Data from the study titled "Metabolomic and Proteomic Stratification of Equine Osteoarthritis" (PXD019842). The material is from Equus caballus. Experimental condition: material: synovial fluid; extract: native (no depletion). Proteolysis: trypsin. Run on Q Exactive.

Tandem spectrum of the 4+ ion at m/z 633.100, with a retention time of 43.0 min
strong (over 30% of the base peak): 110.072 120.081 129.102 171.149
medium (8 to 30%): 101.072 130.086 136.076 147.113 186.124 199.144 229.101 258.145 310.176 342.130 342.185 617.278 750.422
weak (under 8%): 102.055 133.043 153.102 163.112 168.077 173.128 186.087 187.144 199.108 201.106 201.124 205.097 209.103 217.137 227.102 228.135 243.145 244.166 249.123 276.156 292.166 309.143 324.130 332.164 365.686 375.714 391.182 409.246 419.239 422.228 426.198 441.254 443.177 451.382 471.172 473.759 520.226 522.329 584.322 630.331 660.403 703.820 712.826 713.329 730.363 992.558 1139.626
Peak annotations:
- y1, 147.11
- y2, 310.18
- y3, 409.25
- y4, 522.33
- y6, 750.42
- y6++, 375.71
- y9, 992.56
- y10, 1139.63
- b2, 199.14
- b9++, 473.76
- y1-H2O, 129.10
- y1-NH3, 130.09
- y2-H2O, 292.17
- b12-H2O++, 630.33
- a2, 171.15
- int(SL-CO), 173.13
- int(QG), 186.09
- int(GK), 186.12
- int(EP-CO), 199.11
- int(PM-CO), 201.11
- int(SL), 201.12
- int(FG), 205.10
- int(AH), 209.10
- int(EP), 227.10
- int(VQ), 228.14
- int(PM), 229.10
- int(GGK), 243.15
- int(KE), 258.15
- int(LMS), 332.16
- int(PMI), 342.19
- int(PAHL), 419.24
- int(PMIV), 441.25
- immonium Q, 101.07
- immonium E, 102.06
- immonium H, 110.07
- immonium F, 120.08
- immonium Y, 136.08
Proposed peptide: VVQGKEPAHLMSLFGGKPMIVYK - 90%
Share of listed intensity explained: 77% | From protein: Gelsolin (GSN, Q28372) | Organism: Equus caballus | Observed mass: 2528.371 Da